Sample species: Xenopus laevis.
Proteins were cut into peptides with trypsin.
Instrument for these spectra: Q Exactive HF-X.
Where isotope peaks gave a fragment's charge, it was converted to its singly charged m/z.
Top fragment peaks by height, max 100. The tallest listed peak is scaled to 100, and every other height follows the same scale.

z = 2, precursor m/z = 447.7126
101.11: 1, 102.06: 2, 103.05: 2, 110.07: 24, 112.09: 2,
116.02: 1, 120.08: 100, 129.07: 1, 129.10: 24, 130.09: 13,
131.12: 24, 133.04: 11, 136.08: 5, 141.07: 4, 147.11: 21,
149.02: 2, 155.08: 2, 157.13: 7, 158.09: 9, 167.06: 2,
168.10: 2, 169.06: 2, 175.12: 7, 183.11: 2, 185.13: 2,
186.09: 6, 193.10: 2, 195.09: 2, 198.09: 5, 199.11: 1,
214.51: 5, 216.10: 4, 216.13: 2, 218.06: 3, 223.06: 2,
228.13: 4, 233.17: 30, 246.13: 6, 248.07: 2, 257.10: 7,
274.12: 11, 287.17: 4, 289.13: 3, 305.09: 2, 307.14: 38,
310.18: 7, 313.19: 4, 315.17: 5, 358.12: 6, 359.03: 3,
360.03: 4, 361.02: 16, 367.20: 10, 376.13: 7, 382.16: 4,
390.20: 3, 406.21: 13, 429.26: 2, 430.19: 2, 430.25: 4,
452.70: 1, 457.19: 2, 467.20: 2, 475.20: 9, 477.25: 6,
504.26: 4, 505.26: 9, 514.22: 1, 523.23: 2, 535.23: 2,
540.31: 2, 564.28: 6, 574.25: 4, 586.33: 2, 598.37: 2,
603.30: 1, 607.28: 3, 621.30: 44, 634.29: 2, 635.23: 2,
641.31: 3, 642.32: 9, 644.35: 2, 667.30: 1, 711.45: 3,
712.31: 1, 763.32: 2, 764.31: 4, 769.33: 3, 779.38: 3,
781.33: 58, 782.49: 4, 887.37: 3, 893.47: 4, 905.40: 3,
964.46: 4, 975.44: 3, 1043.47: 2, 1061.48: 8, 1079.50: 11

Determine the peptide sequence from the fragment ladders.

The precursor is at m/z 447.7126, its charge is 2+, and its neutral mass is 893.411 Da.

y ions in order from the C-terminus, measured from water plus a proton (19.018):
y1 147.11: +128.09 = K
y2 307.14: +160.03 = C(+57.02)
y3 406.21: +99.07 = V
y4 477.25: +71.04 = A
y5 564.28: +87.03 = S
y6 621.30: +57.02 = G
y7 781.33: +160.03 = C(+57.02)
MH+ exceeds the last y ion by 113.09, corresponding to L/I

IC(cam)GSAVC(cam)K is the matched peptide, and its calculated mass is 893.410 Da. Note that the steps do not separate L from I.

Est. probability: 99%
Matched peaks:
147.11  y1
307.14  y2
406.21  y3
477.25  y4
564.28  y5
621.30  y6
781.33  y7
274.12  b2
129.10  y1-H2O
130.09  y1-NH3
289.13  y2-H2O
603.30  y6-H2O
763.32  y7-H2O
764.31  y7-NH3
382.16  y7-H2O++
246.13  a2
198.09  int GSA-H2O
216.10  int GSA
305.09  int C(cam)GS
315.17  int GSAV
376.13  int C(cam)GSA
101.11  imm(K)
133.04  imm(C(cam))